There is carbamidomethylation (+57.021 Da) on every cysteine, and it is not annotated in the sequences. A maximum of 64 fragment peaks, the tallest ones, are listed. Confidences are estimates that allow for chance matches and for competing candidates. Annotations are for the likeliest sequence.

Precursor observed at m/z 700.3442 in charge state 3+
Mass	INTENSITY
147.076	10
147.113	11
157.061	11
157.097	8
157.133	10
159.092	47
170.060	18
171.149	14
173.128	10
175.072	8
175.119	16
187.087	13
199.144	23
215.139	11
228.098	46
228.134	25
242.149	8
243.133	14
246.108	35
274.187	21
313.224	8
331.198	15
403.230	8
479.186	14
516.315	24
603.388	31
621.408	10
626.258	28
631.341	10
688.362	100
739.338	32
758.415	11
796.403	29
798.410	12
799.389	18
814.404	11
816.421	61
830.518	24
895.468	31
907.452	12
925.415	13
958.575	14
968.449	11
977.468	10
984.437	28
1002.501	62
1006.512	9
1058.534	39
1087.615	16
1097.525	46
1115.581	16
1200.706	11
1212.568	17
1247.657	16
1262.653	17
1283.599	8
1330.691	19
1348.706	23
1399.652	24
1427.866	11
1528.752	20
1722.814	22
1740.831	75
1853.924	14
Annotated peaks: a2 147.076 | b2-H2O 157.061 | imm(W) 159.092 | b2 175.072 | y1 175.119 | internal LE-CO 215.139 | b3-H2O 228.098 | internal LE 243.133 | b3 246.108 | y2 274.187 | y3 403.230 | internal PDHE 479.186 | y4 516.315 | internal PDHEF 626.258 | y5 631.341 | y6 688.362 | internal PDHEFI 739.338 | y7-H2O 798.410 | y7-NH3 799.389 | y7 816.421 | b9 984.437 | y8 1002.501 | b10 1097.525 | y9 1115.581 | y10 1262.653 | b11 1283.599 | y12 1528.752 | y14-H2O 1722.814 | y14 1740.831 | y15 1853.924
Top candidate: SSAIPDHEFIWQGDLEVR
Estimated probability: 99%
Formula: C94H139N25O30
Theoretical neutral mass: 2098.0120 Da
Error: -0.6 ppm
Matched intensity: 60%
Bonds covered: 14 of 17
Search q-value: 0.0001

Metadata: The sample was taken from Arabidopsis thaliana. The sample: strain: Col-0; material: root; treatment: biotin 150 µM, 1 h; extract: streptavidin pull-down of biotinylated proteins. The digest was prepared with trypsin. Analysis was carried out on Q Exactive HF. The peak lists were processed by MaxQuant, which moves fragments of known charge to their 1+ m/z.